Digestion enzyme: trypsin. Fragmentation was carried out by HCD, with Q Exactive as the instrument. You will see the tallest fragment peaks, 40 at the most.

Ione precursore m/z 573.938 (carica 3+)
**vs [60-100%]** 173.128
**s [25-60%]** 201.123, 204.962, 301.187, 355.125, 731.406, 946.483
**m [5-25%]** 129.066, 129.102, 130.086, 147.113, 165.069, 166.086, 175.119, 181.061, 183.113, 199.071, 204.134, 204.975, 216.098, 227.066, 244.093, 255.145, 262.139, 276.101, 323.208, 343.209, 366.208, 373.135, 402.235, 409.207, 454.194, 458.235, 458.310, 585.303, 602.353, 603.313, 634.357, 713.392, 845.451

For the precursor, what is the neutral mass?
1718.792 Da, the result of (m/z minus 1.00728) times 3.

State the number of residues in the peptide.
14 residues in total.

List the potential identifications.
EDQVM[+15.9949]QQNPPKFDK [99%]

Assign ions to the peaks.
147.113 y1; 262.139 y2; 409.207 y3; 634.357 y5; 731.406 y6; 366.208 y6 2+; 845.451 y7; 373.135 b3; 129.102 y1-H2O; 130.086 y1-NH3; 713.392 y6-H2O; 227.066 b2-H2O; 355.125 b3-H2O; 454.194 b4-H2O; 323.208 internal PPK; 585.303 internal PPKFD

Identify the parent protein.
Myosin-6 (Myh6, Q02566), residues 73 to 86 (shared; other genes: 1).

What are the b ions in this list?
b3.

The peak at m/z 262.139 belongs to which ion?
The peak at m/z 262.139 comes from y2, that is, the last 2 residues (DK), charge 1+.